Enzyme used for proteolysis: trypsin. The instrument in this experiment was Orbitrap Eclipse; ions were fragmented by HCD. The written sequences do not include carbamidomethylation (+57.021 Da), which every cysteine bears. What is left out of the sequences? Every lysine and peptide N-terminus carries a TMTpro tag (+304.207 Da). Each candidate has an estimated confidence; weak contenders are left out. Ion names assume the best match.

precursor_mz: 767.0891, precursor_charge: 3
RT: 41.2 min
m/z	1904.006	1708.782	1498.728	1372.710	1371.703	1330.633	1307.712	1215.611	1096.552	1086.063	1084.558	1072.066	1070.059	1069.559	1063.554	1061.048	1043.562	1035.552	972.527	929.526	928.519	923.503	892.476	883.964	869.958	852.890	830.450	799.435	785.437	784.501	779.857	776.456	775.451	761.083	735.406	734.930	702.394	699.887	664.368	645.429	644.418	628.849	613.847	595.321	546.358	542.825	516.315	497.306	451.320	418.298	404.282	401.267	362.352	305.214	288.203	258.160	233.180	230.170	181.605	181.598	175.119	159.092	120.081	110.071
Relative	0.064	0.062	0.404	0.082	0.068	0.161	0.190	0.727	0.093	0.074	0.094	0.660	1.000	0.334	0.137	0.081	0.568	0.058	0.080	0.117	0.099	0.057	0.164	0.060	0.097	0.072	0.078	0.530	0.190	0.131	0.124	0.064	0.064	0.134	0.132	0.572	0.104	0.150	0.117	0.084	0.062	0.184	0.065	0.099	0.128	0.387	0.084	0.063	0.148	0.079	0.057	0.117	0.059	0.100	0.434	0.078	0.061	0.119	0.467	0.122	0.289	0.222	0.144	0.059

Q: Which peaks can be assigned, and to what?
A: [(1215.611, "y11"), (1043.562, "y9"), (799.435, "b13 2+"), (288.203, "y2"), (1498.728, "y14"), (542.825, "b7 2+"), (175.119, "y1"), (159.092, "imm. W"), (628.849, "b9 2+"), (892.476, "b14 2+"), (1330.633, "y12"), (699.887, "b11 2+"), (761.083, "parent-H2O 3+"), (735.406, "b12 2+"), (784.501, "b4-NH3"), (546.358, "b2"), (664.368, "b10 2+"), (401.267, "b4 2+"), (702.394, "y5"), (305.214, "intact tag"), (516.315, "y4"), (645.429, "b3"), (972.527, "y8"), (418.298, "b1"), (830.450, "y6"), (883.964, "b14-NH3 2+")]

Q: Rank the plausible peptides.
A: LQVRPADGDAAAQWVEIR
How sure: very high, 99%

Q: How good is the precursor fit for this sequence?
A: The calculated m/z equals 767.0874; accordingly, the error equals +2.2 ppm.

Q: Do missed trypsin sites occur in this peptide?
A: There are none.

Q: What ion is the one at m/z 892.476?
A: The m/z 892.476 peak is b14 2+, meaning the first 14 residues (LQVRPADGDAAAQW), charge 2+.

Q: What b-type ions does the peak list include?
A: b1, b2, b3, b4, b7, b9, b10, b11, b12, b13 and b14.